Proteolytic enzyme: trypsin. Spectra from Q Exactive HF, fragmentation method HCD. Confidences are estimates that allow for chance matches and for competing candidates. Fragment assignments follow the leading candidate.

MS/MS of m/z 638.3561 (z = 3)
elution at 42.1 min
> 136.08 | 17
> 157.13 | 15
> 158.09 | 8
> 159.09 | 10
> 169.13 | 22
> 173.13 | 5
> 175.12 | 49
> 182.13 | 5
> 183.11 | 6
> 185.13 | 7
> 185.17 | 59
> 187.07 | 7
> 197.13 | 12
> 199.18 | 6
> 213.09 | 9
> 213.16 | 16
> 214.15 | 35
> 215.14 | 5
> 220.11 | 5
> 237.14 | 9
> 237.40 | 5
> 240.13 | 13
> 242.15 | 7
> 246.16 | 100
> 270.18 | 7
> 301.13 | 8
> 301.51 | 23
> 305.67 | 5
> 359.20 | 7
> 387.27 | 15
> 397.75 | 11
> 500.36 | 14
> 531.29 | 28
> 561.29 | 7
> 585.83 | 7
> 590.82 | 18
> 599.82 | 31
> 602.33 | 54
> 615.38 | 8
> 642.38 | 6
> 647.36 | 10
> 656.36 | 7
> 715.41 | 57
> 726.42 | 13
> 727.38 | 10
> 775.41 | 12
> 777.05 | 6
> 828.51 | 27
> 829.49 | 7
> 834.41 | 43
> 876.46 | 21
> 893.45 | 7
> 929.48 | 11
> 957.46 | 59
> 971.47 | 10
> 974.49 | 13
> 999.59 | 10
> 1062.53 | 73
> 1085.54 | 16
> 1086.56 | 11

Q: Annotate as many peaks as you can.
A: {"a2": 157.13, "y1-NH3": 158.09, "y1": 175.12, "b2": 185.13, "internal DA": 187.07, "a3": 214.15, "b3": 242.15, "y2": 246.16, "y5": 531.29, "b11-H2O++": 590.82, "b11++": 599.82, "y6": 602.33, "b12-H2O++": 647.36, "b12++": 656.36, "y7": 715.41, "b7": 727.38, "b9": 957.46}

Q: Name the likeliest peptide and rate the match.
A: ALGRAEETEKLIAGIDAR, 0.99

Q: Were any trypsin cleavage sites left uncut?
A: 2 missed: after R4 and K10.